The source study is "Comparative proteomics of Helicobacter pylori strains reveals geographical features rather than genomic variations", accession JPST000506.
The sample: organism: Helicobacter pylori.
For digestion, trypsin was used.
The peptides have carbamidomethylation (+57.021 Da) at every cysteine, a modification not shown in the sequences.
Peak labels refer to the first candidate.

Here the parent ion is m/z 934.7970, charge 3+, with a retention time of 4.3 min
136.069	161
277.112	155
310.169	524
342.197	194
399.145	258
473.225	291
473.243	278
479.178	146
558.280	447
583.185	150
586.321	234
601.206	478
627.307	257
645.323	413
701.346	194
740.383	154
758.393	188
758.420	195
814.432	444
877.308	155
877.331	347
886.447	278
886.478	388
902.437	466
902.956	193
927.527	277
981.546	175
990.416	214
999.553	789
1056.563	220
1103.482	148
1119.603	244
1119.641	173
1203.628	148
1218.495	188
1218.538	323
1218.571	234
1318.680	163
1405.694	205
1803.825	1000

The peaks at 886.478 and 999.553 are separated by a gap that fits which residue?
That is a gap of 113.075, so it matches leucine or isoleucine (L/I) (residue mass 113.084).

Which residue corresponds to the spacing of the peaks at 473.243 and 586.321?
Gap: 113.078 | Match: leucine or isoleucine (L/I) | Residue mass: 113.084

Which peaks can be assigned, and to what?
1803.83,y15
999.55,b10
902.44,y15++
558.28,b6
814.43,y6
645.32,b7
886.48,b9
473.24,y3
927.53,y7
627.31,b7-H2O
586.32,y4
1056.56,y8
1405.69,y11
701.35,y5
758.39,b8
981.55,b10-H2O
1318.68,y10
740.38,b8-H2O
1203.63,y9
479.18,internal-ESDF

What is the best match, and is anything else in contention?
SKGDAVSIQLPN(+0.98)GESDFEILDIYYK - fairly confident, 95%

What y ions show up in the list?
y3, y4, y5, y6, y7, y8, y9, y10, y11 and y15.